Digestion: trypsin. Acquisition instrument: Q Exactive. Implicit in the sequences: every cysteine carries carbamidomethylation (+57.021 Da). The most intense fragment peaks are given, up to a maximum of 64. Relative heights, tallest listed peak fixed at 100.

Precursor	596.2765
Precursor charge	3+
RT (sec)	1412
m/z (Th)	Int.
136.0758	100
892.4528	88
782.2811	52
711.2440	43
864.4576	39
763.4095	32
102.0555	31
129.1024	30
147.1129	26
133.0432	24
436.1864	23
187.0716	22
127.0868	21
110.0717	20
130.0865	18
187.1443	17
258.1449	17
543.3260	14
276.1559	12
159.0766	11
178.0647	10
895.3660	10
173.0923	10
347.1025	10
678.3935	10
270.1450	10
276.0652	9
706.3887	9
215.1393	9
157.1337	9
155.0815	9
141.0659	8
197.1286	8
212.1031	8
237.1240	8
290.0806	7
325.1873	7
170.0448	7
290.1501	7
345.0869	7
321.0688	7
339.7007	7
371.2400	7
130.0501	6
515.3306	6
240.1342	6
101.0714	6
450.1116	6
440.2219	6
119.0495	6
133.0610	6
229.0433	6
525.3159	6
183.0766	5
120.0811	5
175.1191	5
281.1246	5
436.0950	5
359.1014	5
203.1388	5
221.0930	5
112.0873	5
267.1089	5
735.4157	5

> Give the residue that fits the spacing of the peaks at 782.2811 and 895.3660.
The match is leucine or isoleucine (L/I): gap 113.0849, residue mass 113.0841.

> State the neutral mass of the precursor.
1785.808 Da, calculated as (m/z − 1.00728) × 3.

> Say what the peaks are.
102.0555  immonium E
112.0873  immonium R-NH3
129.1024  y1-H2O
130.0865  y1-NH3
133.0432  immonium C(cam)
136.0758  immonium Y
147.1129  y1
155.0815  internal-AT-H2O
159.0766  internal-GE-CO
173.0923  internal-AT
187.0716  internal-GE
187.1443  a2
197.1286  b2-H2O
215.1393  b2
221.0930  internal-YG
258.1449  y2-H2O
276.0652  internal-DC
276.1559  y2
290.0806  internal-CE
321.0688  internal-CC
347.1025  internal-ADC
371.2400  b3
436.0950  internal-DCC
436.1864  y3
450.1116  internal-CCE
515.3306  a5
525.3159  b5-H2O
543.3260  b5
678.3935  a6
706.3887  b6
711.2440  y5
735.4157  a7
763.4095  b7
782.2811  y6
864.4576  a8
892.4528  b8
895.3660  y7

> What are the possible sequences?
TLRATYGELADCCEK (secure)

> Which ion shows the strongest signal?
The peak at m/z 136.0758 is the ion immonium Y, which here means the immonium ion of tyrosine.

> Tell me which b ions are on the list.
b2, b3, b5, b6, b7 and b8.

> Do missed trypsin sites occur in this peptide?
Cleavage did not occur after R3; the total is 1.